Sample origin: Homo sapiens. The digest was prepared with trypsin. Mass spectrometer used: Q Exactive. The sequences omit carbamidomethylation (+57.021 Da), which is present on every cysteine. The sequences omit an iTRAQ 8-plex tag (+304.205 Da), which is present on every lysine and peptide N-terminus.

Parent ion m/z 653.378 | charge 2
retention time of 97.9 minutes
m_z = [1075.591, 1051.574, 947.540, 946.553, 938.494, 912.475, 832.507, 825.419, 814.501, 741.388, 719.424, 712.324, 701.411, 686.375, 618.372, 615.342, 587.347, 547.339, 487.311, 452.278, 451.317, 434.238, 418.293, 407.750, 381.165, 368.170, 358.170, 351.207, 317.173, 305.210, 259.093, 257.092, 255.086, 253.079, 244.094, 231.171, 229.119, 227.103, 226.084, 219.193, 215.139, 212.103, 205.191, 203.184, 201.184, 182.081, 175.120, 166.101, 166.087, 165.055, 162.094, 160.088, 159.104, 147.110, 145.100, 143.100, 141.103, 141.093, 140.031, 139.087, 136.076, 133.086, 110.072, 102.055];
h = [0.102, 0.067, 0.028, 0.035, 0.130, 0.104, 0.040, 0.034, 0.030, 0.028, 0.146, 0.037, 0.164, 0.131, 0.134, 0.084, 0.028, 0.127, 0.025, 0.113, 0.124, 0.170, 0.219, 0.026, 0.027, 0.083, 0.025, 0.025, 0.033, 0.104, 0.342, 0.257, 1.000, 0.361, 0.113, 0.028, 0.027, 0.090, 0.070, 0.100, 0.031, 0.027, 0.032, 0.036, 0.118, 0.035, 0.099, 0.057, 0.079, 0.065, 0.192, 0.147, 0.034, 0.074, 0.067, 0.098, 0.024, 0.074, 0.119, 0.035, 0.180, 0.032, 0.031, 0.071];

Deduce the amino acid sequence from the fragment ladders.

Since the precursor at m/z 653.378 has charge 2+, its neutral mass is 1304.741 Da.

From the N-terminus, the b series, with one proton (1.007) as its origin:
b1 418.293: +417.286 = L/I with the terminal +304.21
b2 547.339: +129.046 = E
b3 618.372: +71.033 = A
b4 719.424: +101.052 = T
b5 832.507: +113.083 = L/I
b6 946.553: +114.046 = N
b7 1075.591: +129.038 = E
From the end of the b ladder to the whole peptide (MH+, less water): 212.15 = tentatively L/I + V, order unknown

Together the steps give LEATLNE{212.15}, with each open stretch written as its mass. Each L may be isoleucine.

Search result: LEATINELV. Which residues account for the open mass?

LV weighs 212.152, for the gap of 212.15.
The whole peptide comes to 1304.749 Da, against 1304.741 measured.

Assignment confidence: very high
Marked peaks:
  418.293 b1
  701.411 b4-H2O
  719.424 b4
  618.372 b3
  547.339 b2
  305.210 tag ion
  1075.591 b7
  102.055 Imm-E
  832.507 b5
  946.553 b6
  814.501 b5-H2O
  231.171 y2
  587.347 y5